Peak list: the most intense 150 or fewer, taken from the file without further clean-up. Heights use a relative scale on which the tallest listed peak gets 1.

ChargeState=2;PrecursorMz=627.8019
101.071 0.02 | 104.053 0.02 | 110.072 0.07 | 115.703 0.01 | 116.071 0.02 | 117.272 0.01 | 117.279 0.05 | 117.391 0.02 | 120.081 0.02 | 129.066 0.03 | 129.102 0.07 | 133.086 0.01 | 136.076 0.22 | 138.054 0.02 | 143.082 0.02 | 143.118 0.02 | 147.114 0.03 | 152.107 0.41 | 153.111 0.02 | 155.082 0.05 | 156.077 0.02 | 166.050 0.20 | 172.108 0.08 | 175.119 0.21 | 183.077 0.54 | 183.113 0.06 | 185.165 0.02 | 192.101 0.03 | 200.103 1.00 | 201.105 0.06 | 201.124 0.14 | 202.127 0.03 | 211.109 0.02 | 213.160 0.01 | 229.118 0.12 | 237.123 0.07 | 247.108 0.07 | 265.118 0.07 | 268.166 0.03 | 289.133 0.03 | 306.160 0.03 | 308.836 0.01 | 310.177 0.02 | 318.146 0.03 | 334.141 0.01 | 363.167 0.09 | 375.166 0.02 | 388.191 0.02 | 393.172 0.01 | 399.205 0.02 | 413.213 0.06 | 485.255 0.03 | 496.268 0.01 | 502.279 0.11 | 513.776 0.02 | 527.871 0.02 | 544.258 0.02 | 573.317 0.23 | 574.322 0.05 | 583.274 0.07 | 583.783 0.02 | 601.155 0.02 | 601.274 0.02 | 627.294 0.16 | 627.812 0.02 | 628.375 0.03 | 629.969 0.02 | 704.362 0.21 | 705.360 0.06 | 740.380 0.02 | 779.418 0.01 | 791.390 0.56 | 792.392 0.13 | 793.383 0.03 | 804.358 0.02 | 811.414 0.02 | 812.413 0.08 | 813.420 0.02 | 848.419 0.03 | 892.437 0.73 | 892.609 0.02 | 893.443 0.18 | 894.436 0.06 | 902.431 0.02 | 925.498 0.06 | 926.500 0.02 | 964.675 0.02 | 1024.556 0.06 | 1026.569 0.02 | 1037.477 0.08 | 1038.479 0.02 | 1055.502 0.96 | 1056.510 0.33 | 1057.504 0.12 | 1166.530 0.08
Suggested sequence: AQYTSMAK[Crotonyl]MR - 0.99
Theoretical neutral mass: 1253.5897 Da
Precursor error: -0.3 ppm
Bonds covered: 8 of 9
Taxon: Escherichia coli
Neutral mass: 1253.589 Da
Residues whose order the peaks leave open: A1-Q2
What each peak is:
  200.103 b2
  1055.502 y8
  892.437 y7
  791.390 y6
  183.077 b2-NH3
  1056.510 y8 M+1
  573.317 y4
  136.076 imm Y
  704.362 y5
  175.119 y1
  893.443 y7 M+1
  792.392 y6 M+1
  1057.504 y8 M+2
  502.279 y3
  363.167 b3
  172.108 a2
  1166.530 y9-NH3
  237.123 internal YT-CO
  247.108 internal YT-H2O
  265.118 internal YT
  583.274 y9-H2O++
  201.105 b2 M+1
  705.360 y5 M+1
  574.322 y4 M+1
  306.160 y2
  289.133 y2-NH3
  485.255 y3-NH3
  268.166 internal AK[Crotonyl]
  101.071 imm Q
  104.053 imm M
  399.205 internal MAK[Crotonyl]

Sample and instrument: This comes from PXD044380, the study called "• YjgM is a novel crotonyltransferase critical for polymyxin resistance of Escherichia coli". Sample: Escherichia coli. The study asks whether lysine crotonylation occurs in Escherichia coli and how the crotonyltransferase YjgM affects polymyxin resistance through crotonylation of PmrA. Crotonylated peptides were enriched from whole-cell protein digests and analysed by LC-MS/MS. Only one wild-type run is deposited here. Experimental condition: material: whole-cell protein; genotype: wild type; extract: crotonyl-lysine peptide enrichment. Protease used: trypsin. Recorded with HCD fragmentation (instrument: Q Exactive).